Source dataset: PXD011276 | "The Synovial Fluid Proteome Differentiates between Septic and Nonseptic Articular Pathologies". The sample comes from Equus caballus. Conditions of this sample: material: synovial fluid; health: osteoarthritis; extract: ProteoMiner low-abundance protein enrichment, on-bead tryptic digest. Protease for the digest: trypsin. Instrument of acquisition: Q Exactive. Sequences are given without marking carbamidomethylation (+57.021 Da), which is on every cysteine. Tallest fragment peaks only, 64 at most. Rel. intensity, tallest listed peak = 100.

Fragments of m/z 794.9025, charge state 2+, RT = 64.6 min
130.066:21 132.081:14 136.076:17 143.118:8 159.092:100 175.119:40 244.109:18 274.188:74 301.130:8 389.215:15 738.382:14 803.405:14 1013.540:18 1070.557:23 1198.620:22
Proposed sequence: FGWGAGPIWLDDVR (confident, 99%)
Mods: none
Elemental formula: C76H105N19O19
Monoisotopic mass: 1587.7834 Da
Error: +4.4 ppm
Bond coverage: 7 of 13
Residues whose order the peaks leave open: F1-W3, G4-A5, P7-I8, W9-D11
Explained peaks:
imm W 159.092
y2 274.188
y1 175.119
y9 1070.557
y11 1198.620
int(GW) 244.109
y8 1013.540
y3 389.215
y6 803.405
int(GWG) 301.130